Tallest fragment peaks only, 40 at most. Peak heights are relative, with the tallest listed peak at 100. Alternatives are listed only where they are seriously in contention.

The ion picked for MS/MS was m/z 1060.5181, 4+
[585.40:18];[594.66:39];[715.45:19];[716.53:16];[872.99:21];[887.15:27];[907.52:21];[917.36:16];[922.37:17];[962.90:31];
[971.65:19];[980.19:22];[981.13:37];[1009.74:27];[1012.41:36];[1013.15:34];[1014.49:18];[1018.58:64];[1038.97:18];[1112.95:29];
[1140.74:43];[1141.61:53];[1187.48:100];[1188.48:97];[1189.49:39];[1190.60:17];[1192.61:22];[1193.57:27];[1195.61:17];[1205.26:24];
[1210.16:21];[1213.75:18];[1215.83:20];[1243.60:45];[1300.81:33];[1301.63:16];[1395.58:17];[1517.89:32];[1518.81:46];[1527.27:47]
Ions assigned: y(5) (585.40), y(10) (1187.48), y(11) (1300.81), y(20)(2+) (1140.74), b(5) (715.45), b(10) (1192.61), b(21)-H2O(2+) (1195.61), b(27)-H2O(2+) (1517.89), y(11) iso1 (1301.63)
Best match: (tmt)-TLSAISSSTDPTSYDGFGPFM(ox)PGFETIPYNDLPALER
ID confidence: 60%
Not ruled out: other, probability 40%

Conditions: Biological source: Mus musculus. Digestion was done with trypsin. Instrument: LTQ Orbitrap Velos; fragmentation: CID. Low-resolution MS/MS; allow 0.5 m/z on fragment masses.